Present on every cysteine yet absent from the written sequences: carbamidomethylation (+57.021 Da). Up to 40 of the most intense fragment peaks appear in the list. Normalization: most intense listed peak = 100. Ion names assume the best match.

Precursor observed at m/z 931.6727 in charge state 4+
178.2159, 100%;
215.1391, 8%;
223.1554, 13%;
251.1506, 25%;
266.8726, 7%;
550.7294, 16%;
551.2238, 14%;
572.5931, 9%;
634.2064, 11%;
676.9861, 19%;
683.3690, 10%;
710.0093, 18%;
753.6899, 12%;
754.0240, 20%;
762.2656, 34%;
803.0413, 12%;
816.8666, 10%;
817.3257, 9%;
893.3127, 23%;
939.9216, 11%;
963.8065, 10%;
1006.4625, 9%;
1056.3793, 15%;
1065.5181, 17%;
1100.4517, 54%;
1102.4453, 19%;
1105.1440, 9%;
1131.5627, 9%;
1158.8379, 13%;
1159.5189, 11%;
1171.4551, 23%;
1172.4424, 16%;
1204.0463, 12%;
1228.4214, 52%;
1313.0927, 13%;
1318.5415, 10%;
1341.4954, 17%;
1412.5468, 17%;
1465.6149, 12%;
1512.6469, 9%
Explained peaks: 817.3257 = y6; 1100.4517 = y8; 550.7294 = y8++; 1465.6149 = y11; 251.1506 = b2; 676.9861 = b18+++; 710.0093 = b19+++; 753.6899 = b20+++; 1006.4625 = b18-NH3++; 223.1554 = a2; 754.0240 = b20+++ M+1
Candidates, best first:
1) HLYTADMFTHGIQSAAHFVMFFAPWCGHCQR (confidence 0.60)
2) something unlisted (confidence 0.40)
Neutral mass: 3722.662 Da

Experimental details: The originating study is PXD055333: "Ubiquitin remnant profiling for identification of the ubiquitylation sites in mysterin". Taxonomy: Homo sapiens. Recorded for this sample: strain: HEK293T; material: cells; genotype: mysterin RING finger and RZ finger mutant (H4014N/H4509A) overexpression; extract: K-ε-GG ubiquitin remnant peptide enrichment. enzyme=trypsin. Fragment spectra were generated by HCD and measured on Orbitrap Fusion Lumos.